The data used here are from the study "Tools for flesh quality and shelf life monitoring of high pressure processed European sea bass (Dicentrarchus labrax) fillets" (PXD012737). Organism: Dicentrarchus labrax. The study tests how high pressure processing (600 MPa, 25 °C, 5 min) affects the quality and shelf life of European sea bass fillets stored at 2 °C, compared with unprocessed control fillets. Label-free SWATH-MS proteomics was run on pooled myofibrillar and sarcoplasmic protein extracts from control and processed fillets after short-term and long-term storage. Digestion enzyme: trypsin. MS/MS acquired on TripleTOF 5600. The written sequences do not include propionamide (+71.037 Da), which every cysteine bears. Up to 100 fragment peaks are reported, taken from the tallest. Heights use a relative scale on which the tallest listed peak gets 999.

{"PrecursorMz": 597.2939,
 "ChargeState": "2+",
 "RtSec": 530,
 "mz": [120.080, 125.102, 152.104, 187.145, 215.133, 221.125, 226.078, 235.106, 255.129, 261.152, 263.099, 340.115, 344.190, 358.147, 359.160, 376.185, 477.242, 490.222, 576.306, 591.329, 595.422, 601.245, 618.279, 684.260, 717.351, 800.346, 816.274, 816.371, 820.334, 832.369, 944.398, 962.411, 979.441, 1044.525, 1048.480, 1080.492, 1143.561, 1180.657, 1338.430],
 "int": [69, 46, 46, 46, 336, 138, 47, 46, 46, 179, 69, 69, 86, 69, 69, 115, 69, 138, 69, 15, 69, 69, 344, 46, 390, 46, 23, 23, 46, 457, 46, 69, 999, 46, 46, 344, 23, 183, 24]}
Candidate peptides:
1. LTFDVNQDNK - very high
Modifications: none; Chemical formula: C51H80N14O19; Monoisotopic mass: 1192.5724 Da; Precursor error: +0.7 ppm; Backbone bonds with an ion: 7 of 9; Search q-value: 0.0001; Source protein: Alpha-2-macroglobulin (LOC127362165, A0A8P4G730); Position in protein: 1278-1287; Taxon: Dicentrarchus labrax; Precursor neutral mass: 1192.573 Da; Order taken from the database: N6-Q7, N9-K10
Peak annotations: y2 at 261.15; y3 at 376.19; y5 at 618.28; y6 at 717.35; y7 at 832.37; y8 at 979.44; y8++ at 490.22; y9 at 1080.49; b4 at 477.24; b5 at 576.31; y3-NH3 at 359.16; y5-NH3 at 601.25; y8-NH3 at 962.41; b3-H2O at 344.19; a2 at 187.15; internal FD-CO at 235.11; internal FD at 263.10; immonium F at 120.08